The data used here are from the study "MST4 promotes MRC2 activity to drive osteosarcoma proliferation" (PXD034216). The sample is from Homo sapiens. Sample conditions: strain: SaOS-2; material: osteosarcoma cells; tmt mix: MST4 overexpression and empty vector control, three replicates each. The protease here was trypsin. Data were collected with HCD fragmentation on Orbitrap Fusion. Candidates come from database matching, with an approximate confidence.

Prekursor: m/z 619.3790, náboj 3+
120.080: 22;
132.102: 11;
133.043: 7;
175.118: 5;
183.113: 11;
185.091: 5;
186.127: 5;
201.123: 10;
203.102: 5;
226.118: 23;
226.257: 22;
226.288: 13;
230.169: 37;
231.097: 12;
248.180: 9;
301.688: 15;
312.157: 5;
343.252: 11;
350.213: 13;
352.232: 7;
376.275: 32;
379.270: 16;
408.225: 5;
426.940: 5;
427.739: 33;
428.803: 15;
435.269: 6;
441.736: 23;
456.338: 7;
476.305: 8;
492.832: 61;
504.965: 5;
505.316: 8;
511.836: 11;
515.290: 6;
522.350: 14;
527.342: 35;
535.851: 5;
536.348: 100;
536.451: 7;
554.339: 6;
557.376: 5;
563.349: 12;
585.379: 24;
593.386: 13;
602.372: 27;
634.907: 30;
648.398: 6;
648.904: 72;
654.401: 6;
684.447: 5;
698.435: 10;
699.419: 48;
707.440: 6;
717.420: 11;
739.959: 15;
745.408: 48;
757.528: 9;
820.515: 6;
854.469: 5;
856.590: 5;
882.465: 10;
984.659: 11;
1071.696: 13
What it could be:
1) (tmt)-K(tmt)AVVQSPQVTEVL, probability 99%
Formula: C78[13C]8H148N18[15N]2O24
Precursor mass error: -1.8 ppm
Explained intensity: 38%
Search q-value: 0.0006
Species: Homo sapiens
Neutral mass: 1855.115 Da
Order not fixed by the main ion series: K1-V3, P7-Q8, T10-V12
Peak identities: y1 = 132.10, b3 = 757.53, b3^2 = 379.27, b4^2 = 428.80, b5 = 984.66, b5^2 = 492.83, b6 = 1071.70, b6^2 = 536.35, b8^2 = 648.90, b9^2 = 698.44, b6-18^2 = 527.34, b10-18^2 = 739.96, cleaved tag = 230.17